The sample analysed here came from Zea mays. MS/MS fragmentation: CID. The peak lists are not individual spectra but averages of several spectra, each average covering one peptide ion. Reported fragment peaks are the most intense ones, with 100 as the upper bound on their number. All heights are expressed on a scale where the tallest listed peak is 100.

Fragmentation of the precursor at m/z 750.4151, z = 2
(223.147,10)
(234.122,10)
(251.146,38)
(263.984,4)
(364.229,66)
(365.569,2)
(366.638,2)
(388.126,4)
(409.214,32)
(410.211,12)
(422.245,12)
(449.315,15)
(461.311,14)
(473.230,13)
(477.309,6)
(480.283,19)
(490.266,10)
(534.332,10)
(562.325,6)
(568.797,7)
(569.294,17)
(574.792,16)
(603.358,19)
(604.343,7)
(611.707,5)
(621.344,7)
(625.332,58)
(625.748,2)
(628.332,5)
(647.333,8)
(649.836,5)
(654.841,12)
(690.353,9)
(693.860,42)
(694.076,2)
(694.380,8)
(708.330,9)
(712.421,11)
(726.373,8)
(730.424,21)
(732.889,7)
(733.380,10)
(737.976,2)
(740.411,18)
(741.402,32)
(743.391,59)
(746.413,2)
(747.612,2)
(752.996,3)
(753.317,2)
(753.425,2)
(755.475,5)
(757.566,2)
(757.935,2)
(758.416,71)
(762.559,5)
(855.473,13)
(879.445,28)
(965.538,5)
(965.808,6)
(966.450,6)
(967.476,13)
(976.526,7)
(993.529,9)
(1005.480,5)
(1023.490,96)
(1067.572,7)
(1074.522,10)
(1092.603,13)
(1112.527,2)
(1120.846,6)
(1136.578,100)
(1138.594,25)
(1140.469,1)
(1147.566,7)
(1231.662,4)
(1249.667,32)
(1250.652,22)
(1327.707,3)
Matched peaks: 409.214 y3, 879.445 y7, 1023.490 y9, 1136.578 y10, 568.797 y10 2+, 1249.667 y11, 625.332 y11 2+, 693.860 y12 2+, 251.146 b2, 364.229 b3, 477.309 b4, 534.332 b5, 758.416 b7, 855.473 b8, 490.266 y4-H2O, 1005.480 y9-H2O, 1231.662 y11-H2O, 603.358 b6-H2O, 740.411 b7-H2O, 223.147 a2, 449.315 a4, 730.424 a7, 741.402 prec-H2O 2+, 410.211 y3 M+1, 1250.652 y11 M+1
Assignment: LHLIGSHPHVSFR - 0.99
Modified residues: none
Monoisotopic mass: 1498.8157 Da
Backbone bonds with an ion: 9 of 12
Source protein: 3-hydroxyindolin-2-one monooxygenase (CYP71C1, Q43250)
Organism: Zea mays
Order not shown by the fragments: H9-V10, S11-R13